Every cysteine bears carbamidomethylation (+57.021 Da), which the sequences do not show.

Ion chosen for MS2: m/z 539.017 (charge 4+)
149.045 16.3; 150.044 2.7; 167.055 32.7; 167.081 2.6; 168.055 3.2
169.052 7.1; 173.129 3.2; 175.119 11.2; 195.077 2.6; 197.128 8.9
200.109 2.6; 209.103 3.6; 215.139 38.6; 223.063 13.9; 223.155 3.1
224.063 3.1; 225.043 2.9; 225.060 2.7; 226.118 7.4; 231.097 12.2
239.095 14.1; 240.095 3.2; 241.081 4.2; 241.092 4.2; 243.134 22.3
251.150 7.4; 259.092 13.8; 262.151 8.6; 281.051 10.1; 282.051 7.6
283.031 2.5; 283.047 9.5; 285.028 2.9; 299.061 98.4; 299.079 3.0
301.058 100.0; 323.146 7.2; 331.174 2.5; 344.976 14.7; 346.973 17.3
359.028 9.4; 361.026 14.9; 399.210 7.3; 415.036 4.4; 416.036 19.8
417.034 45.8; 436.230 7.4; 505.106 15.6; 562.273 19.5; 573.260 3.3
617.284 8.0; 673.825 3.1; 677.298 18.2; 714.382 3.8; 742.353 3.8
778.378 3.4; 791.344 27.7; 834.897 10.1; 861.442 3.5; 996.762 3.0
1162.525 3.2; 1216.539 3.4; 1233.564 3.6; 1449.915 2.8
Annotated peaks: 215.139 is a2, 791.344 is y6, 243.134 is b2, 562.273 is y4, 677.298 is y5, 175.119 is y1, 834.897 is y14++, 262.151 is y2, 617.284 is y10++, 436.230 is int. LNAH, 399.210 is y3, 323.146 is int. NAH, 742.353 is y12++, 1233.564 is y10, 1216.539 is y10-NH3, 1162.525 is y9, 673.825 is y11++, 200.109 is y3++
Interpretation: IEELNAHLAENKNDYHSR (prob. 0.99)
Mods: none | Elemental formula: C91H141N29O32 | Intensity explained: 26% | Backbone bonds with an ion: 12 of 17 | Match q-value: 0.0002 | Measured neutral mass: 2152.039 Da | Residues whose order the peaks leave open: I1-E2, E3-L4, N5-A6, E10-K12

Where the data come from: The sample originates from Roseburia intestinalis L1-82. Experimental condition: strain: L1-82; genome: PRJNA30005; medium: YCFA with 0.5% acetylated galactoglucomannan; time: mid-exponential phase. Protein digestion was performed with trypsin. Mass spectrometer: Q Exactive. Fragmentation method: HCD.